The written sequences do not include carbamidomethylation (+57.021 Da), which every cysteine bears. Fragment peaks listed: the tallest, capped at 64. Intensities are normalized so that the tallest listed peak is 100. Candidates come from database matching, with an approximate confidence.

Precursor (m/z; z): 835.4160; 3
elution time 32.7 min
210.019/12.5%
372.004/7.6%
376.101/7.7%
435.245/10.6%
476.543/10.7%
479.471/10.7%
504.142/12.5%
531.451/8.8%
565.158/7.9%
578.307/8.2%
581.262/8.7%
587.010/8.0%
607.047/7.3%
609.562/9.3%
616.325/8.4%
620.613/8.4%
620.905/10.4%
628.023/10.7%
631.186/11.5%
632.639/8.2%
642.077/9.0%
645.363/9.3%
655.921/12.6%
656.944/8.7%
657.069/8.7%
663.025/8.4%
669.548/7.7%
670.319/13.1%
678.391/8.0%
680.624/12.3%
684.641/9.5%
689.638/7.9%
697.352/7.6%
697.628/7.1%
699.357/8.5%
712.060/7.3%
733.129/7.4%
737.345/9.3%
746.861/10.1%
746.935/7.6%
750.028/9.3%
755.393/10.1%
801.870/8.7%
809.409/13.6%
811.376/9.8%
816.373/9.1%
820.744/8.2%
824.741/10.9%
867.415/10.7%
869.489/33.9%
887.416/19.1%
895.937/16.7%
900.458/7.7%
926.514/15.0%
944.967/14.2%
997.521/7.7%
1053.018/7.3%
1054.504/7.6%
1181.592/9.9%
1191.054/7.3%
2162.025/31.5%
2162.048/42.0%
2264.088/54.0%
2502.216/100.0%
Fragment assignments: [(869.489, "y8"), (435.245, "y8++"), (926.514, "y9"), (809.409, "y15++"), (944.967, "y18++"), (1053.018, "y20++"), (2162.048, "y21"), (1181.592, "y23++"), (887.416, "b10"), (697.352, "b8-H2O"), (737.345, "b15-H2O++")]
Rank 1: AAVTGDTVGDPYKDTSGPAVNPMIK
Chance of being right: 90%
Modified residues: none
Elemental formula: C108H174N28O38S
Share of listed intensity explained: 22%
Backbone bonds with an ion: 7 of 24
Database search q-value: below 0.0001
From protein: K(+)-insensitive pyrophosphate-energized proton pump (hppA, Q9A8J0)
Location: 671-695
Organism: Caulobacter vibrioides
Measured neutral mass: 2503.226 Da
Residues whose order the peaks leave open: V3-T4, D6-T7, V8-D10, P11-S16, P18-K25

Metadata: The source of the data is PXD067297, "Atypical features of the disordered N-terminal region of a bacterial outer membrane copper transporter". Sample species: Caulobacter vibrioides NA1000. Recorded for this sample: strain: NA1000; medium: PYE. The digesting enzyme was trypsin. What were the spectra measured on? timsTOF Pro.